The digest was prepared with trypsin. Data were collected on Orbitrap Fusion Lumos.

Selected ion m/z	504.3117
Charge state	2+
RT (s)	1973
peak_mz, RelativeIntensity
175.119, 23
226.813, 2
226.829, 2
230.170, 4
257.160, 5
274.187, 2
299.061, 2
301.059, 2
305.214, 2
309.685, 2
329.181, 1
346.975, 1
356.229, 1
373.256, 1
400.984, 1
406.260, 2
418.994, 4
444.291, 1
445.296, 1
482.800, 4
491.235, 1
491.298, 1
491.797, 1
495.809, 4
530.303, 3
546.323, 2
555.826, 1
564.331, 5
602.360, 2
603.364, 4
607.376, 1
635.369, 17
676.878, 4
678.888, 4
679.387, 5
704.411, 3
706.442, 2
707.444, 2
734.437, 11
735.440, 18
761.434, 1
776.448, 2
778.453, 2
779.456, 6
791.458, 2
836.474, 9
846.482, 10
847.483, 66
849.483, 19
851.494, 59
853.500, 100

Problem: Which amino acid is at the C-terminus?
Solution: That is arginine (R).

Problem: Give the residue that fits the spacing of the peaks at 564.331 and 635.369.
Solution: The residue matching the gap of 71.038 is alanine (A), residue mass 71.037.

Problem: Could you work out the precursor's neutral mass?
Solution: 1006.609 Da = 2 × (m/z − 1.00728).

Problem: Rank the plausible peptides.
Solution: [TMTpro]-TGTAVVR (0.98)

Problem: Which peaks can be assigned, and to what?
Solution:
y(1)	175.119
y(2)	274.187
y(3)	373.256
y(4)	444.291
y(6)	602.360
b(1)	406.260
b(3)	564.331
b(4)	635.369
b(5)	734.437
y(2)-NH3	257.160
y(3)-NH3	356.229
b(3)-H2O	546.323
a(4)	607.376
a(5)	706.442
intact tag	305.214

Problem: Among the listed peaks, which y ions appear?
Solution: y1, y2, y3, y4 and y6.

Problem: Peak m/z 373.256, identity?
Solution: At m/z 373.256: y(3), corresponding to the last 3 residues (VVR), charge 1+.